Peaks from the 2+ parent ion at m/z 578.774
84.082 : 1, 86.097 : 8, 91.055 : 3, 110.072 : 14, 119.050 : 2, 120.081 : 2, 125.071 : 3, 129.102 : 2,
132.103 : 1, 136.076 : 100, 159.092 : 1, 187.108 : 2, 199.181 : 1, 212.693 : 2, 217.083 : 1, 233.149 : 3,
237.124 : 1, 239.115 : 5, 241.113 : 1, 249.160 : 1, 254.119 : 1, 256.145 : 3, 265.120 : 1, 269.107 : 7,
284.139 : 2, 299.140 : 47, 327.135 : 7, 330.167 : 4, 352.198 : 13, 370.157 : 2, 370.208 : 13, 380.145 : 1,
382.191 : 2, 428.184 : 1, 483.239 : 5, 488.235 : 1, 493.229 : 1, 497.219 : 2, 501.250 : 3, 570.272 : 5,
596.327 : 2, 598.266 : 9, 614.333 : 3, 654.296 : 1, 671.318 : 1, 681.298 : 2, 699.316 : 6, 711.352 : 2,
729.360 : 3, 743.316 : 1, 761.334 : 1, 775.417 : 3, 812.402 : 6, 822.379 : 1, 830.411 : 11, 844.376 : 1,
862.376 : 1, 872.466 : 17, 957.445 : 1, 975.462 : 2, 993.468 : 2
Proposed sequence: YYTDIMHTL, probability 0.99
PTMs: none
Elemental formula: C53H77N11O16S
Intensity explained: 78%
Precursor neutral mass: 1155.533 Da
Marked peaks:
ion	m/z
y1	132.103
y2	233.149
y3	370.208
y4	501.250
y5	614.333
y6	729.360
y7	830.411
y8	993.468
b2	327.135
b3	428.184
y3-H2O	352.198
y4-H2O	483.239
y5-H2O	596.327
y6-H2O	711.352
y7-H2O	812.402
y8-H2O	975.462
y8-H2O^2	488.235
a2	299.140
internal TD	217.083
internal YT-CO	237.124
internal HT	239.115
internal MH-CO	241.113
internal YT	265.120
internal MH	269.107
internal TDI	330.167
internal MHT	370.157
internal YTD	380.145
internal IMH	382.191
internal YTDI	493.229
internal DIMH	497.219
imm(L/I)	86.097
imm(H)	110.072
imm(Y)	136.076

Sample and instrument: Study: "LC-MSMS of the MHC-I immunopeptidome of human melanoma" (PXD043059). The sample material stems from Homo sapiens. Experimental condition: extract: MHC class I immunoprecipitated peptides. These peptides were analyzed without prior protease digestion. These spectra were measured on orbitrap.